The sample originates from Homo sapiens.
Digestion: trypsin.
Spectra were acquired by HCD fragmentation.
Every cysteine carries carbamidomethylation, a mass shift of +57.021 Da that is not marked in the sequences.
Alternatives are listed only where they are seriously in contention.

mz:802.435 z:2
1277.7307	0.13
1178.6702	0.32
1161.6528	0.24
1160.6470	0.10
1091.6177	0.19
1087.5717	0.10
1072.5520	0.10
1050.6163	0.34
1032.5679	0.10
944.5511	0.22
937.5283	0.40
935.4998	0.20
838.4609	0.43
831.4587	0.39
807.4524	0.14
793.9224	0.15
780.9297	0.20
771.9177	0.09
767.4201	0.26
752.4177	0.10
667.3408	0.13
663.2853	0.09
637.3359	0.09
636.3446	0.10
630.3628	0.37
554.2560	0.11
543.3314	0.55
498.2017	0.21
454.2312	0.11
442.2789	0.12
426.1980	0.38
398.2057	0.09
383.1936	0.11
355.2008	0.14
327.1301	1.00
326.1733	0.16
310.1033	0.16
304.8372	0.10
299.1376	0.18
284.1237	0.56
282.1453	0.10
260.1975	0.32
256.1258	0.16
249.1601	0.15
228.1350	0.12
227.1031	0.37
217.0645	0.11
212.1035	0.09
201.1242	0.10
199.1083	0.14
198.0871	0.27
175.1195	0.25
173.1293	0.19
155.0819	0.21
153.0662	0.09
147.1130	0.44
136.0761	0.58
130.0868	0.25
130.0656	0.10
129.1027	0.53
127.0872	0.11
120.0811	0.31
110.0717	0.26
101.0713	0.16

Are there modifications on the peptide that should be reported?
Yes. To report: carbamylation on the N-terminus.

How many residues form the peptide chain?
It has 14 residues.

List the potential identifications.
[Carbamyl]-GPEVQLVAHSPWLK [confident]

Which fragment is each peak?
101.0713 -> Imm-Q | 110.0717 -> Imm-H | 129.1027 -> y1-H2O | 130.0868 -> y1-NH3 | 147.1130 -> y1 | 198.0871 -> b2 | 199.1083 -> int. PE-CO | 227.1031 -> int. PE | 228.1350 -> int. VQ | 260.1975 -> y2 | 299.1376 -> a3 | 326.1733 -> int. PEV | 327.1301 -> b3 | 398.2057 -> a4 | 426.1980 -> b4 | 454.2312 -> int. PEVQ | 543.3314 -> y4 | 554.2560 -> b5 | 630.3628 -> y5 | 667.3408 -> b6 | 752.4177 -> y13++ | 767.4201 -> y6 | 793.9224 -> parent-NH3++ | 838.4609 -> y7 | 937.5283 -> y8 | 1050.6163 -> y9 | 1160.6470 -> y10-H2O | 1161.6528 -> y10-NH3 | 1178.6702 -> y10 | 1277.7307 -> y11